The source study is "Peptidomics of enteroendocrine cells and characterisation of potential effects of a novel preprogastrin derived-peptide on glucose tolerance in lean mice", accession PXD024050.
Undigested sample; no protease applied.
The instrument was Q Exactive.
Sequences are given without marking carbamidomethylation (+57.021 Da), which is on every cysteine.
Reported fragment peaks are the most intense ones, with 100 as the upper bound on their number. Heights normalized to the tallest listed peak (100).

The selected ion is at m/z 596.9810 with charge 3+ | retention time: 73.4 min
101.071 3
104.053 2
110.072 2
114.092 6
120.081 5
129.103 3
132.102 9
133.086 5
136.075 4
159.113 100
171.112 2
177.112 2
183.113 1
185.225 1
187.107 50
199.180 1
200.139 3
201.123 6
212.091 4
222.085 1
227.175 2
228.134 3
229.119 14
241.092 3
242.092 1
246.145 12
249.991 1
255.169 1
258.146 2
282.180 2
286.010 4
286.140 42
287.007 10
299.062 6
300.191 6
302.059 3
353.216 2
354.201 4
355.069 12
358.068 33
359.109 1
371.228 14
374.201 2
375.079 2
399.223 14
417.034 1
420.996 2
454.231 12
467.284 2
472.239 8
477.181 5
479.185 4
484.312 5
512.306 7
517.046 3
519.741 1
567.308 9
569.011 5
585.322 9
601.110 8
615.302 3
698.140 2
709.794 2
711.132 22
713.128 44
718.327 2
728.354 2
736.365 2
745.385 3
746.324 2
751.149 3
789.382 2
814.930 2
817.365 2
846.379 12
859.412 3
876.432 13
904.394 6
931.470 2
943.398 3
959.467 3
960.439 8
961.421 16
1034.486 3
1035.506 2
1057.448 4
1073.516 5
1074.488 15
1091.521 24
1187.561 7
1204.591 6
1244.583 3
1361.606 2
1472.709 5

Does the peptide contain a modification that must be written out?
No, nothing to report.

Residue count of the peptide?
A total of 17 residues.

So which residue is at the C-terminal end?
It is leucine or isoleucine (L/I).

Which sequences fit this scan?
  SVLGDILGSAMRNTQNL | 0.99

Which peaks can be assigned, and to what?
101.071 = imm(Q), 104.053 = imm(M), 114.092 = y1-H2O, 132.102 = y1, 159.113 = a2, 171.112 = int. LG, 187.107 = b2, 199.180 = int. IL-CO, 227.175 = int. IL, 228.134 = y2-H2O, 229.119 = y2-NH3, 246.145 = y2, 258.146 = int. LGS, 282.180 = b3-H2O, 286.140 = int. LGD, 300.191 = b3, 371.228 = int. ILGS, 374.201 = y3, 399.223 = int. LGDI, 454.231 = b5-H2O, 472.239 = b5, 567.308 = b6-H2O, 585.322 = b6, 728.354 = y6-NH3, 736.365 = y14-H2O++, 745.385 = y6, 859.412 = y7-NH3, 876.432 = y7, 1034.486 = y9, 1073.516 = y10-H2O, 1074.488 = y10-NH3, 1091.521 = y10, 1187.561 = y11-NH3, 1204.591 = y11, 1472.709 = y14-NH3

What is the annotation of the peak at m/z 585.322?
The identity of the m/z 585.322 peak is b6: the first 6 residues (SVLGDI), charge 1+.

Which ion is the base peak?
m/z 159.113 is a2: the first 2 residues (SV), charge 1+, minus CO.